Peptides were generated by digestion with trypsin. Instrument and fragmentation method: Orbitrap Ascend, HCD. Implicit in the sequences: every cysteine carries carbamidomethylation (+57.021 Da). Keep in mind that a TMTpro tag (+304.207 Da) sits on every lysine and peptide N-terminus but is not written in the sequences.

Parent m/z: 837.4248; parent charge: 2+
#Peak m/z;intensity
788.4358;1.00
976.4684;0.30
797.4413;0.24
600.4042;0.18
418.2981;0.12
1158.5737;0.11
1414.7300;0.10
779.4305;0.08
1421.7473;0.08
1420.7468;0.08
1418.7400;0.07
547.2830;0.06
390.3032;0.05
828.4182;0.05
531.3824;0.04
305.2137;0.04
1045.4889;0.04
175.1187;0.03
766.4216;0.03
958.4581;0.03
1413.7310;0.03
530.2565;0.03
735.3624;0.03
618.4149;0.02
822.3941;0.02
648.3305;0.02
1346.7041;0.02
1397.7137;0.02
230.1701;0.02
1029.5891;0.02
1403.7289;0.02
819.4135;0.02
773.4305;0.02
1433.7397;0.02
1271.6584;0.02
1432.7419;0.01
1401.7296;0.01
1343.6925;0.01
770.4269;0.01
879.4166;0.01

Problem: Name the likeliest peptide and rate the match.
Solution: IIS[Phospho]PGSSTPSSTR - 99%

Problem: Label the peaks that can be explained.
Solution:
y1: 175.1187
tag ion: 305.2137
a1: 390.3032
b1: 418.2981
y5-17: 530.2565
b2: 531.3824
y5: 547.2830
b3-98: 600.4042
y6: 648.3305
y7: 735.3624
prec-98^2: 788.4358
y8: 822.3941
prec-18^2: 828.4182
y9: 879.4166
y10-18: 958.4581
y10: 976.4684
b8-98: 1029.5891
y11-98: 1045.4889
y12-98: 1158.5737

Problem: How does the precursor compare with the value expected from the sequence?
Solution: We calculate m/z 837.4252, so the error is -0.4 ppm.